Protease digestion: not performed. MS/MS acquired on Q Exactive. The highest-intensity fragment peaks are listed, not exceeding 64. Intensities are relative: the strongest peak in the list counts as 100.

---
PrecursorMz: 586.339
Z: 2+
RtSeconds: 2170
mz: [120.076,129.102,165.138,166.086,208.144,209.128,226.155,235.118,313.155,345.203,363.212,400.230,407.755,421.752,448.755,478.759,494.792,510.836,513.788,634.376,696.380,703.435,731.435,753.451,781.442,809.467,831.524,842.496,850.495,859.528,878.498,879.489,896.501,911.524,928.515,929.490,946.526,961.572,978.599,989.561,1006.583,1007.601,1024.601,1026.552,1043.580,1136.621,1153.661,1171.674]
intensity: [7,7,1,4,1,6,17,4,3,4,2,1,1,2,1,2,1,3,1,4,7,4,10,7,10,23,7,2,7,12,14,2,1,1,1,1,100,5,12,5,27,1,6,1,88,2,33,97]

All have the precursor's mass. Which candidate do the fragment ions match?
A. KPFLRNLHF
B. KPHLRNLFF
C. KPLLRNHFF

Answer: B
Count of matched b and y ions: 6 for A, 10 for B and 7 for C.

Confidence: confident
Matched peaks: [(946.526, "y7"), (1171.674, "precursor"), (1043.580, "y8"), (1006.583, "b8"), (809.467, "y6"), (226.155, "b2"), (978.599, "a8"), (859.528, "b7"), (731.435, "int(PHLRNL)"), (696.380, "y5"), (209.128, "b2-NH3"), (989.561, "b8-NH3"), (345.203, "b3-H2O"), (166.086, "y1"), (235.118, "int(PH)"), (313.155, "y2"), (842.496, "b7-NH3"), (421.752, "b7-NH3 2+"), (363.212, "b3"), (208.144, "b2-H2O"), (929.490, "y7-NH3"), (1026.552, "y8-NH3"), (494.792, "b8-H2O 2+")]